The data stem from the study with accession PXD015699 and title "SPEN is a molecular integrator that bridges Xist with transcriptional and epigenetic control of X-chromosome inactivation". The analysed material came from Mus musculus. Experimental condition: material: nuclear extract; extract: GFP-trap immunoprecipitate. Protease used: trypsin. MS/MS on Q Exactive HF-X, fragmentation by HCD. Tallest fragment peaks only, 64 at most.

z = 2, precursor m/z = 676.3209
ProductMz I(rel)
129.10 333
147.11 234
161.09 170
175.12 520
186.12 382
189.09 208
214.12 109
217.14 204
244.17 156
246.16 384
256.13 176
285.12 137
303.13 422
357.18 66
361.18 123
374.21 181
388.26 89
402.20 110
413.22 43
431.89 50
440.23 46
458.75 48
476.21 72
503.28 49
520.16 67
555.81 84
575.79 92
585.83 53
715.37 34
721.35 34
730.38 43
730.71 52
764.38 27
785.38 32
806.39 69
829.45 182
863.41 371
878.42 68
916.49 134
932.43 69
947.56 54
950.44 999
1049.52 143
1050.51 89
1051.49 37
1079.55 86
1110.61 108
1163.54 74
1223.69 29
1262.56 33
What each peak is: 129.10 y1-H2O | 147.11 y1 | 161.09 a2 | 186.12 int NV-CO | 189.09 b2 | 214.12 int NV | 285.12 b3-H2O | 303.13 b3 | 357.18 int DQI | 374.21 a4 | 388.26 y3 | 402.20 b4 | 503.28 y4 | 806.39 y7 | 863.41 y8 | 932.43 y9-H2O | 950.44 y9 | 1049.52 y10 | 1163.54 y11
Match: TSNVSGDSTDQIK - near certain
Elemental formula: C53H90N16O25
Monoisotopic mass: 1350.6263 Da
Matched intensity: 57%
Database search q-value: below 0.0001
Protein match: Retroelement silencing factor 1 (Resf1, Q5DTW7)
Position in protein: 861-873
Species: Mus musculus
Residues the ladder does not order: T1-S2, D7-T9, Q11-I12